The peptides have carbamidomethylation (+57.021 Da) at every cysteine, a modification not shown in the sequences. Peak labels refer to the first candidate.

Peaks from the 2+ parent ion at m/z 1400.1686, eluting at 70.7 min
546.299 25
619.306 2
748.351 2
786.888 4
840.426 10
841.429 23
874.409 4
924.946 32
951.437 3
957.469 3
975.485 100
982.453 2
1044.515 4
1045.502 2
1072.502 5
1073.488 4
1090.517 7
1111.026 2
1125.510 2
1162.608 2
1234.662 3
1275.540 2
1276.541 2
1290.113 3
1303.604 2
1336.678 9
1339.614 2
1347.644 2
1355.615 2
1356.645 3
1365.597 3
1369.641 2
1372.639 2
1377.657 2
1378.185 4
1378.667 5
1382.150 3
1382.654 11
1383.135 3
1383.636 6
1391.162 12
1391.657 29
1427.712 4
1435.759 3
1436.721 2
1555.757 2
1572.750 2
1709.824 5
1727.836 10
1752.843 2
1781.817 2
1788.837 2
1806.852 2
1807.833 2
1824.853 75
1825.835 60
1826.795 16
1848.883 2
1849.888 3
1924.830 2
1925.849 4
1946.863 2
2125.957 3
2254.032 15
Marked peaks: 546.30 [y5], 748.35 [y7], 975.49 [y10], 1090.52 [y11], 1347.64 [y13], 1572.75 [y15], 786.89 [y15 2+], 1848.88 [y17], 924.95 [y17 2+], 982.45 [y18 2+], 1111.03 [y21 2+], 1290.11 [y25 2+], 951.44 [b10], 1355.62 [b13], 1709.82 [b16], 1824.85 [b17], 2254.03 [b22], 957.47 [y10-H2O], 1072.50 [y11-H2O], 1073.49 [y11-NH3], 1427.71 [y14-NH3], 1555.76 [y15-NH3], 1946.86 [y18-NH3], 1806.85 [b17-H2O], 1807.83 [b17-NH3], 1391.16 [precursor-H2O 2+], 1391.66 [precursor-NH3 2+], 1849.89 [y17 iso1]
Peptide call: YGGISTASVDFEQPTRDGLGSDNIGSR - very likely, 90%
Modifications: none
Formula: C117H183N35O45
Theoretical neutral mass: 2798.3107 Da
Bonds covered: 11 of 26
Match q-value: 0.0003
Protein match: RNA-binding protein 10 (RBM10, P98175)
Observed mass: 2798.323 Da
Residues the ladder does not order: Y1-G2, G3-T6, A7-V9, F11-E12, T15-R16, G18-G20, S21-D22, N23-R27

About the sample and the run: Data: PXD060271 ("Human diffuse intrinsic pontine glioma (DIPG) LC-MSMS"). Source species: Homo sapiens. Conditions of this sample: material: cells; extract: anti-Flag immunoprecipitation. Digestion was done with trypsin. MS instrument: Q Exactive HF | fragmentation: HCD.